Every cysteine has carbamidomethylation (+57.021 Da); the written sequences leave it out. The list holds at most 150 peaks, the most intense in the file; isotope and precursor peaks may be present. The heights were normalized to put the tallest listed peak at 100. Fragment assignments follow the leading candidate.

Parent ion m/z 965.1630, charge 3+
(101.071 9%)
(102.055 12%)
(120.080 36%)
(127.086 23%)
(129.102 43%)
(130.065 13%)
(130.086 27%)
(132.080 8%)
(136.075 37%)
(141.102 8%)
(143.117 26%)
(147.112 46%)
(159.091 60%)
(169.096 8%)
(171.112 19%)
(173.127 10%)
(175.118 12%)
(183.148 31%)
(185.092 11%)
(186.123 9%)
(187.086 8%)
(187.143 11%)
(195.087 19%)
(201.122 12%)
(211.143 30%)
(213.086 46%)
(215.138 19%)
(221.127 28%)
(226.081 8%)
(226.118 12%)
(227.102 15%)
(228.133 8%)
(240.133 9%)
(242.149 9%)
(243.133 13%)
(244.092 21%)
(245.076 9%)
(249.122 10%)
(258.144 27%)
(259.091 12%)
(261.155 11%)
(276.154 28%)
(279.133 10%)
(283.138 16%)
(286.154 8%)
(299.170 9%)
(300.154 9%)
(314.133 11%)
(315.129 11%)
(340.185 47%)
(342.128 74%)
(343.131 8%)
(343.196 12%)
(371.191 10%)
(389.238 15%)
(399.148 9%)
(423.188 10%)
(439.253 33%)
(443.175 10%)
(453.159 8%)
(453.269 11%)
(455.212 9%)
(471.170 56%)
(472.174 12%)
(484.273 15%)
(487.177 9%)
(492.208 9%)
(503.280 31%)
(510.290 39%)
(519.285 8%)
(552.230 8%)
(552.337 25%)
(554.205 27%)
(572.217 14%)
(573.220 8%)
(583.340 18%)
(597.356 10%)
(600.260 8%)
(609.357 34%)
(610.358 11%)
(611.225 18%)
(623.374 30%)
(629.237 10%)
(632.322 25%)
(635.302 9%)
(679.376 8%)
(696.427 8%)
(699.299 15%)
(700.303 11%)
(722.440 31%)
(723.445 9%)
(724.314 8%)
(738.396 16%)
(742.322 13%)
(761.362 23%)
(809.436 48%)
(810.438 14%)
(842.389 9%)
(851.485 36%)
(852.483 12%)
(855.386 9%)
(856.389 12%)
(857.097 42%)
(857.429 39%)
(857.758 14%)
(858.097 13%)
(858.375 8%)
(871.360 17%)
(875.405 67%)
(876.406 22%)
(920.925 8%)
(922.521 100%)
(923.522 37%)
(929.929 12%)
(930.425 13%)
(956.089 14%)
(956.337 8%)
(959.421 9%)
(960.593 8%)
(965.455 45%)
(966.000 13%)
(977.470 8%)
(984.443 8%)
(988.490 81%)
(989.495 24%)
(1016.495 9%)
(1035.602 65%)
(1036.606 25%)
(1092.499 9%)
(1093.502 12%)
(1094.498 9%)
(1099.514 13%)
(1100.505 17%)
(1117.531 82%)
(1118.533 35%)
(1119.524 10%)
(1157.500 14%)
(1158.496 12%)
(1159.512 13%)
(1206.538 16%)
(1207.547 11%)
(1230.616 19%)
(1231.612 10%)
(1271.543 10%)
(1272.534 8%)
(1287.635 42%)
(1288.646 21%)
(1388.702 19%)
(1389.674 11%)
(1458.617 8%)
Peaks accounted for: immonium E 102.055; y(1)-H2O 129.102; y(1)-NH3 130.086; int. VA-CO 143.117; y(1) 147.112; int. VA 171.112; a(2) 183.148; int. PD-CO 185.092; b(2) 211.143; int. PD 213.086; int. EI-CO 215.138; int. NE-H2O 226.081; int. PE 227.102; int. LN 228.133; int. EI 243.133; int. NE 244.092; int. DE 245.076; y(2)-H2O 258.144; int. EE 259.091; y(2) 276.154; int. AVE 300.154; b(3) 340.185; int. PDE 342.128; int. PDE iso1 343.131; int. AVEA 371.191; y(3) 389.238; int. PEIV 439.253; b(4) 453.269; int. LPDE 455.212; int. PDEE 471.170; int. PDEE iso1 472.174; int. NEEN 487.177; y(4) 503.280; int. PEIVA 510.290; b(5) 552.337; int. PDEET 572.217; int. PDEET iso1 573.220; int. PEIVAV 609.357; int. PEIVAV iso1 610.358; b(6) 623.374; int. PDEETG 629.237; y(5) 632.322; b(7) 722.440; b(7) iso1 723.445; y(6) 761.362; b(8) 851.485; b(8) iso1 852.483; y(7)-NH3 858.375; y(7) 875.405; y(7) iso1 876.406; y(16)-H2O^2 920.925; b(9) 922.521; b(9) iso1 923.522; y(16)^2 929.929; y(16)^2 iso1 930.425; y(17)-H2O^2 977.470; y(8) 988.490; y(8) iso1 989.495; b(10) 1035.602; b(10) iso1 1036.606; y(9)-H2O 1099.514; y(9)-NH3 1100.505; y(9) 1117.531; y(9) iso1 1118.533; y(10) 1230.616; y(10) iso1 1231.612; y(11) 1287.635; y(11) iso1 1288.646
Candidate: IPEIVAVEALPDEETGLELNEENIEK
Certainty: 90%
Modifications: none
Chemical formula: C126H205N29O48
Calculated monoisotopic mass: 2892.4492 Da
Precursor mass error: +6.2 ppm
Share of listed intensity explained: 60%
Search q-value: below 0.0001
Likely co-fragmented peptide: TFNEALDTTQTVIWNGPM[Oxidation]GVFEM[Oxidation]EK [z=3] - b(2) 249.122; y(3) 423.188; b(4) 492.208; y(4) 552.230; y(5) 699.299; y(7) 855.386

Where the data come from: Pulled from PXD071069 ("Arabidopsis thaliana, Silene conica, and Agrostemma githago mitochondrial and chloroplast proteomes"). Conditions of this sample: organism: Arabidopsis thaliana; strain: Col-0; material: purified chloroplasts from rosette leaves; time: about 9 weeks after sowing; medium: potting mix, short day (10 h light); extract: PreOmics iST lysis, S-trap tryptic digest. The peptides come from proteins digested with trypsin. Run on Q Exactive HF, fragmented with HCD.